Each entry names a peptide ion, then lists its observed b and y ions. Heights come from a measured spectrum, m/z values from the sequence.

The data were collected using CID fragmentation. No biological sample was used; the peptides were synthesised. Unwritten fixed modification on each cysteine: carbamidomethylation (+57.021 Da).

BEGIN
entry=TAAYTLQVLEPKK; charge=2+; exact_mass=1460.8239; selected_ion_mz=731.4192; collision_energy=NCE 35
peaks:
244.129 / 500 b3, 275.208 / 300 y2
357.231 / 600 y6²⁺, 372.261 / 2400 y3
407.193 / 300 b4, 421.261 / 200 y7²⁺
477.803 / 200 y8²⁺, 501.303 / 2300 y4
508.240 / 200 b5, 528.327 / 300 y9²⁺
609.858 / 900 y10²⁺, 614.387 / 1500 y5
621.324 / 500 b6, 645.377 / 3000 y11²⁺
658.366 / 400 b12²⁺, 680.895 / 600 y12²⁺
713.456 / 9999 y6, 749.383 / 200 b7
841.514 / 1700 y7, 848.451 / 800 b8
954.598 / 1800 y8, 961.535 / 900 b9
1055.646 / 2600 y9, 1090.578 / 1000 b10
1187.631 / 400 b11, 1218.709 / 800 y10
1289.746 / 300 y11
END

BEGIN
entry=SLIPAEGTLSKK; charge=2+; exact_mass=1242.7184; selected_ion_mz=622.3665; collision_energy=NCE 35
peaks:
201.123 / 1100 b2, 314.207 / 900 b3
465.766 / 8900 y9²⁺, 522.308 / 3000 y10²⁺
549.314 / 200 b11²⁺, 611.340 / 200 b6
633.393 / 400 y6, 762.436 / 300 y7
833.473 / 300 y8, 930.525 / 9999 y9
1043.609 / 300 y10
END

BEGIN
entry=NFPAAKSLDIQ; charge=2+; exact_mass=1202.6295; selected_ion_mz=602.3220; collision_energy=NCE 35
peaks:
260.160 / 200 y2, 262.119 / 1400 b2
359.171 / 200 b3, 375.187 / 200 y3
471.766 / 9999 y9²⁺, 472.745 / 200 b9²⁺
488.271 / 100 y4, 501.246 / 300 b5
529.287 / 500 b10²⁺, 545.301 / 600 y10²⁺
575.304 / 500 y5, 629.341 / 200 b6
703.398 / 500 y6, 716.373 / 200 b7
774.436 / 400 y7, 829.457 / 1899 b8
845.473 / 300 y8, 942.525 / 7499 y9
944.484 / 700 b9, 1057.568 / 1500 b10
END